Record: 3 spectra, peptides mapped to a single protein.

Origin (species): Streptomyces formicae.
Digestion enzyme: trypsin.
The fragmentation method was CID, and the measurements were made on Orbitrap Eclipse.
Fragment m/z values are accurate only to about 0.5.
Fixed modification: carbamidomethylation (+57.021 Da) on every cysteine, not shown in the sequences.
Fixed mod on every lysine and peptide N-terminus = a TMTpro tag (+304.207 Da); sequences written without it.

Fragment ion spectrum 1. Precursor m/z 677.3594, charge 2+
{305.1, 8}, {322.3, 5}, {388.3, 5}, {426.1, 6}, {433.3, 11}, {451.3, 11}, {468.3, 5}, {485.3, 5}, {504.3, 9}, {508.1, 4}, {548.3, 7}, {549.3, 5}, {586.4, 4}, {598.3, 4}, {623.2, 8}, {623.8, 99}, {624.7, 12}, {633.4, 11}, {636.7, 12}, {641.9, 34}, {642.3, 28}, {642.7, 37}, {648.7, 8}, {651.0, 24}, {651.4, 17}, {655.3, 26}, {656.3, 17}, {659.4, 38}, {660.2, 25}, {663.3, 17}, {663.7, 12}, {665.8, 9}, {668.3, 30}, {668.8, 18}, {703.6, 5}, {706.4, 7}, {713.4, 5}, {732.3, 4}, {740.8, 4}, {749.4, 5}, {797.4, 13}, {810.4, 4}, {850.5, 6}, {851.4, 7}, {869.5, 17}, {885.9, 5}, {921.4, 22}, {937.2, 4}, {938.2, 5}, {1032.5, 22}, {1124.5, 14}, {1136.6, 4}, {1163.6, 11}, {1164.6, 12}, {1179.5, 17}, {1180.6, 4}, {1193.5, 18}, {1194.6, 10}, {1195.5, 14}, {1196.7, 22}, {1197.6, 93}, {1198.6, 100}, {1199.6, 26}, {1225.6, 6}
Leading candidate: QATTYYFR 99%
Fragment ions: parent-18^2 (668.3), b6 (1032.5), y7 (921.4), b5 (869.5), b7 (1179.5), b1 (433.3), b2 (504.3), y2-17 (305.1), b4 (706.4), b5-18 (851.4), y6 (850.5), y3 (485.3), y5 (749.4), y2 (322.3), y3-17 (468.3), b7 isotope (1180.6), y5-17 (732.3)

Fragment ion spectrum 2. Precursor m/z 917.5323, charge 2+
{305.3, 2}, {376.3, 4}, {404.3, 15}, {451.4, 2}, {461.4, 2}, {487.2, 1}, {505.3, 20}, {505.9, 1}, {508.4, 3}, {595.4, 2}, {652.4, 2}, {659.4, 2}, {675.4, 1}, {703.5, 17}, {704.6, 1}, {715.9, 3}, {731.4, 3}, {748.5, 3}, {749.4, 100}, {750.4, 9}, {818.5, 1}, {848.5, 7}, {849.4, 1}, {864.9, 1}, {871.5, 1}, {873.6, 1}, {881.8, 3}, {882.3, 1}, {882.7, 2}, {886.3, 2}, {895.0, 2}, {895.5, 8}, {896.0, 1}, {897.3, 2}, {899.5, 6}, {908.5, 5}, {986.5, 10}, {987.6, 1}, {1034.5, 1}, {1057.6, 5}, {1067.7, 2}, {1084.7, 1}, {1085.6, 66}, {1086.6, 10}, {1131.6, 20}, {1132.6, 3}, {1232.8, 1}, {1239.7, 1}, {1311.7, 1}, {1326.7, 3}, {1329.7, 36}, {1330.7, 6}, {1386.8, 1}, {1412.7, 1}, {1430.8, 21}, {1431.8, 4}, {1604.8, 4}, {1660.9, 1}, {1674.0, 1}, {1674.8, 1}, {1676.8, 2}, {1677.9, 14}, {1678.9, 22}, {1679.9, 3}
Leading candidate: VTPTPDAVPGSGK 99%
Fragment ions: y5 (749.4), b8 (1085.6), y11 (1329.7), y12 (1430.8), y9 (1131.6), b2 (505.3), b4 (703.5), b1 (404.3), b8 isotope (1086.6), b7 (986.5), y5 isotope (750.4), y6 (848.5), y11 isotope (1330.7), parent-18^2 (908.5), a8 (1057.6), y12 isotope (1431.8), a1 (376.3), y2 (508.4), y9 isotope (1132.6), y12^2 (715.9), y5-18 (731.4), b11 (1326.7), y4 (652.4), y3 (595.4), b7 isotope (987.6), b4 isotope (704.6), b10 (1239.7), y6 isotope (849.4)

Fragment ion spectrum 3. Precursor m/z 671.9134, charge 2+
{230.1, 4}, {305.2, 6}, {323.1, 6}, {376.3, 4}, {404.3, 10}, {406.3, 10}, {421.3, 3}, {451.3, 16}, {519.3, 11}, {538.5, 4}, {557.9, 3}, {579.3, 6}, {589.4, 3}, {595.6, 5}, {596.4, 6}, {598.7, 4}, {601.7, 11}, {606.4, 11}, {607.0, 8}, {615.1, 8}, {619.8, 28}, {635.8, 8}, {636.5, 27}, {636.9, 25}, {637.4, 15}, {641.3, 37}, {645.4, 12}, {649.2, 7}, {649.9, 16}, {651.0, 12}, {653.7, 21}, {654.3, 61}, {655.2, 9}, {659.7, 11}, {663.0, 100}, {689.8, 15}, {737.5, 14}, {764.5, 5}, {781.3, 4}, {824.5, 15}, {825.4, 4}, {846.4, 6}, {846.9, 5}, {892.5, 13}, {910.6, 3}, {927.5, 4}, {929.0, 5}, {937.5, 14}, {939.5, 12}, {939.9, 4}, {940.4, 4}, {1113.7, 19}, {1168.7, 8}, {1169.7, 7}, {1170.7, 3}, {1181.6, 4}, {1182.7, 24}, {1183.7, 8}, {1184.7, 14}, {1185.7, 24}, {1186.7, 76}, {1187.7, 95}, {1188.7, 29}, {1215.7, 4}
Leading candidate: TLSGTQK 99%
Fragment ions: parent-18^2 (663.0), y1 (451.3), y5 (824.5), y6 (937.5), y4 (737.5), b6 (892.5), b4-18 (645.4), b2 (519.3), b3 (606.4), b1 (406.3), y2 (579.3), b5 (764.5), y5 isotope (825.4), b3-17 (589.4)

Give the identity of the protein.
Putative secreted alkaline phosphatase (KY5_2046, A0A291Q6J6).

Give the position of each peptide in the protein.
VTPTPDAVPGSGK (46-58), QATTYYFR (102-109), TLSGTQK (515-521).

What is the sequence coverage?
The coverage comes to 28 of 530 residues, or 5%.